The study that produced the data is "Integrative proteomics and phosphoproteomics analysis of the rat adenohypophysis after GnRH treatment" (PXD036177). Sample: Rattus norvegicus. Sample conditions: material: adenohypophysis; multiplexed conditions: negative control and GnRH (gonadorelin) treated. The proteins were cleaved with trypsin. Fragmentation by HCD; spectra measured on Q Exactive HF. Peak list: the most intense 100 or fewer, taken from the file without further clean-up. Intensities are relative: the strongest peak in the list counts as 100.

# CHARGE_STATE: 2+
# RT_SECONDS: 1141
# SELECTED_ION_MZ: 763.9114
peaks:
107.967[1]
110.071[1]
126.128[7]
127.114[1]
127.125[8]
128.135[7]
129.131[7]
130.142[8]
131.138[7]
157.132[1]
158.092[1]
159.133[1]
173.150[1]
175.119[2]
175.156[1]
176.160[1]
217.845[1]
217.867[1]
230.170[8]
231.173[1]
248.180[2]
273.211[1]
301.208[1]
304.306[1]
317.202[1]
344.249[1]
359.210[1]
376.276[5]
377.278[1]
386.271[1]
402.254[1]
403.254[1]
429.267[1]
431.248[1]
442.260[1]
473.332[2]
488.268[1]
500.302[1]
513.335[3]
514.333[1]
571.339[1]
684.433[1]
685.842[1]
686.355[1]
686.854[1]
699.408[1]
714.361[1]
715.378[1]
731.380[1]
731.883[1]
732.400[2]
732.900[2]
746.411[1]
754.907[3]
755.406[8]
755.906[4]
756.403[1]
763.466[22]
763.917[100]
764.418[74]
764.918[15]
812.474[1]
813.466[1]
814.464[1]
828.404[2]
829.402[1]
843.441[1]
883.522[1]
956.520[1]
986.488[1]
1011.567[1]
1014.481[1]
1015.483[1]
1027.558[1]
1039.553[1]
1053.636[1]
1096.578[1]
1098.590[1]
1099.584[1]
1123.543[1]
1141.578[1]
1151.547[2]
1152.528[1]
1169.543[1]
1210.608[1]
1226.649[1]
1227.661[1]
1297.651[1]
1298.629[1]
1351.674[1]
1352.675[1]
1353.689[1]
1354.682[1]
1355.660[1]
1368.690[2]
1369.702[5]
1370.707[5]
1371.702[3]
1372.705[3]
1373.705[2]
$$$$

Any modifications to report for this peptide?
Yes, this peptide carries a TMT 6/10/11-plex tag on the N-terminus and a TMT 6/10/11-plex tag on K9.

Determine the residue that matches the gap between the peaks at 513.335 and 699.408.
The gap comes to 186.073. The residue that fits is tryptophan (W), residue mass 186.079.

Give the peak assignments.
- tag reporter, 127.125
- whole tag, 230.170
- precursor-NH3(2+), 755.406
- tag reporter, 130.142
- tag reporter, 126.128
- tag reporter, 131.138
- tag reporter, 129.131
- tag reporter, 128.135
- y1, 376.276
- precursor-NH3(2+)+i, 755.906
- y2, 513.335
- precursor-H2O(2+), 754.907
- b8, 1151.547
- b6, 828.404
- b7, 1014.481
- y4, 813.466
- b2, 431.248
- b5, 714.361
- b3, 488.268
- b1, 317.202
- y3, 699.408
- y7, 1096.578
- precursor-NH3(2+)+2i, 756.403
- a7, 986.488
- y1+i, 377.278
- a8, 1123.543
- whole tag+i, 231.173
- y8, 1210.608
- b7+i, 1015.483
- Imm-H, 110.071
- b6+i, 829.402
- y6, 1039.553
- y4+i, 814.464

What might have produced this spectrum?
[TMT6plex]-SNGPENWHK[TMT6plex] [very high, 99%]

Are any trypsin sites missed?
No missed sites.